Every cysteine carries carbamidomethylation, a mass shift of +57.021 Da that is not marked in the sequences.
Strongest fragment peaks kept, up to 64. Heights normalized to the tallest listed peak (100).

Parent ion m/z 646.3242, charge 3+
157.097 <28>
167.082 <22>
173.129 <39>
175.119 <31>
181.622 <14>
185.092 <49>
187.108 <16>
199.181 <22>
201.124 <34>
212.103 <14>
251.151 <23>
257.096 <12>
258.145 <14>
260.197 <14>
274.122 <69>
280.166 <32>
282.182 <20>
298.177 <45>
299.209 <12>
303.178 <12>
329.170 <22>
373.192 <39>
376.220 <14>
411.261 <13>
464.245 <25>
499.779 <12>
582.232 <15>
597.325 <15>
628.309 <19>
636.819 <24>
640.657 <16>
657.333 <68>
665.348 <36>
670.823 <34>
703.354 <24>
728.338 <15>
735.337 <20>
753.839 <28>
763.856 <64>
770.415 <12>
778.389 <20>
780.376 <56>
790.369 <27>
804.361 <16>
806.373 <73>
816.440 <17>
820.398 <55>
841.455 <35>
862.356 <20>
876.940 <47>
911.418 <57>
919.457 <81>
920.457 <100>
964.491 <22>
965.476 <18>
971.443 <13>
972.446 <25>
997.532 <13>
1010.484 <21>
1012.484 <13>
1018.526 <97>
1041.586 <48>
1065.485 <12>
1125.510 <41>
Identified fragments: 157.097 a2 | 167.082 b2-H2O | 173.129 internal SL-CO | 185.092 b2 | 201.124 internal SL | 258.145 y2-NH3 | 280.166 b3-H2O | 298.177 b3 | 376.220 y3 | 411.261 b4 | 464.245 b9++ | 597.325 b6 | 636.819 b12++ | 665.348 y6 | 670.823 y12++ | 728.338 y13++ | 763.856 y14++ | 780.376 y7 | 820.398 y15++ | 876.940 y16++ | 911.418 y8 | 920.457 y17++ | 1010.484 y9 | 1125.510 y10
Peptide call: PSLLADSKDVMDSTTTQK, probability 0.99
Modified residues: none; Intensity explained: 45%; Precursor neutral mass: 1935.951 Da; Residues whose order the peaks leave open: S7-K8, S13-T15, T16-K18

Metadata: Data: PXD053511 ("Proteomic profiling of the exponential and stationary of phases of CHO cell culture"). Biological source: Cricetulus griseus. The sample: strain: CHO-K1GS (non-antibody producing); material: cell pellet; medium: CD FortiCHO with 4 mM L-glutamine; treatment: cycloheximide before harvest; dose: 100 µg/ml for 5 min; time: 96 h (exponential phase). enzyme=trypsin. Spectra were acquired by HCD fragmentation; the instrument was Orbitrap Eclipse.